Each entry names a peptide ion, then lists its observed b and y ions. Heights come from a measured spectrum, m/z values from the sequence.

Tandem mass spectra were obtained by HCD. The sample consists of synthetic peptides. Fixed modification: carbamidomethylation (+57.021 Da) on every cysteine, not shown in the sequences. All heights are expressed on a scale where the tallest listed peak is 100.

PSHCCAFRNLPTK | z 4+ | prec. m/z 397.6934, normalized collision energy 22
(147.113 17) = y1, (161.579 14) = b3 2+, (185.092 4) = b2, (241.594 9) = b4 2+, (321.610 7) = b5 2+, (322.151 7) = b3, (345.213 13) = y3, (357.128 6) = b6 2+
(377.492 9) = b9 3+, (415.187 36) = b10 3+, (422.874 41) = y10 3+, (438.259 13) = y7 2+, (468.561 9) = y11 3+, (473.777 20) = y8 2+, (481.220 14) = b12 3+, (497.571 100) = y12 3+
(553.792 17) = y9 2+, (565.735 19) = b9 2+, (622.277 52) = b10 2+, (633.808 30) = y10 2+

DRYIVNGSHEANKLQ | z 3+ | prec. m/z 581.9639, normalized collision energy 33
(147.076 100) = y1, (260.160 23) = y2, (272.135 5) = b2, (388.255 4) = y3, (409.711 2) = b7 2+, (420.222 19) = y7 2+, (435.199 6) = b3, (463.738 2) = y8 2+
(492.249 3) = y9 2+, (502.298 5) = y4, (521.757 22) = b9 2+, (548.283 24) = b4, (549.270 8) = y10 2+, (573.336 14) = y5, (586.278 37) = b10 2+, (598.805 2) = y11 2+
(621.797 26) = b11 2+, (647.351 16) = b5, (678.818 35) = b12 2+, (702.378 14) = y6, (736.878 2) = y13 2+, (742.866 30) = b13 2+, (761.394 7) = b6, (799.408 23) = b14 2+
(818.416 12) = b7, (839.437 6) = y7, (905.448 29) = b8, (1042.506 3) = b9, (1171.549 3) = b10, (1242.586 2) = b11

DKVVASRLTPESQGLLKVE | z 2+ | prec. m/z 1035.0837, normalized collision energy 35
(148.060 7) = y1, (244.129 43) = b2, (247.129 15) = y2, (343.198 46) = b3, (375.224 87) = y3, (442.266 18) = b4, (485.788 6) = b9 2+, (488.308 23) = y4
(513.303 10) = b5, (534.314 3) = b10 2+, (598.835 7) = b11 2+, (601.392 4) = y5, (642.351 6) = b12 2+, (658.413 6) = y6, (706.381 14) = b13 2+, (734.891 100) = b14 2+
(756.436 21) = b7, (791.433 51) = b15 2+, (847.975 24) = b16 2+, (869.520 16) = b8, (873.504 7) = y8, (912.023 21) = b17 2+, (961.557 77) = b18 2+, (970.568 82) = b9
(977.570 4) = y18 2+, (1099.599 13) = y10, (1196.663 25) = b11, (1283.695 9) = b12, (1411.754 10) = b13, (1468.775 8) = b14, (1581.859 4) = b15

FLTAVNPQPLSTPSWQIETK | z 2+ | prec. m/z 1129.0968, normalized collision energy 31
(147.113 2) = y1, (248.160 8) = y2, (261.160 19) = b2, (362.207 21) = b3, (377.203 6) = y3, (433.245 19) = b4, (490.287 10) = y4, (532.313 13) = b5
(618.346 12) = y5, (646.356 8) = b6, (693.867 8) = y12 2+, (743.409 1) = b7, (804.425 9) = y6, (806.422 7) = y14 2+, (863.444 2) = y15 2+, (871.467 4) = b8
(891.457 4) = y7, (988.510 72) = y8, (1089.557 18) = y9, (1176.589 24) = y10, (1289.674 3) = y11, (1386.726 100) = y12, (1514.785 4) = y13, (1611.838 64) = y14
(1725.881 14) = y15, (1824.949 1) = y16

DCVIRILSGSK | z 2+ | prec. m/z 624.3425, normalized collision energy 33
(147.113 65) = y1, (234.145 41) = y2, (276.065 54) = b2, (291.166 35) = y3, (322.663 4) = b5 2+, (375.133 23) = b3, (378.198 63) = y4, (379.205 11) = b6 2+
(437.279 4) = y8 2+, (486.814 10) = y9 2+, (488.217 4) = b4, (491.282 15) = y5, (507.774 2) = b9 2+, (551.290 2) = b10 2+, (566.829 100) = y10 2+, (604.366 10) = y6
(644.318 22) = b5, (757.403 22) = b6, (760.468 23) = y7, (870.487 49) = b7, (873.552 36) = y8, (957.519 23) = b8, (972.620 25) = y9, (1014.540 37) = b9
(1101.572 37) = b10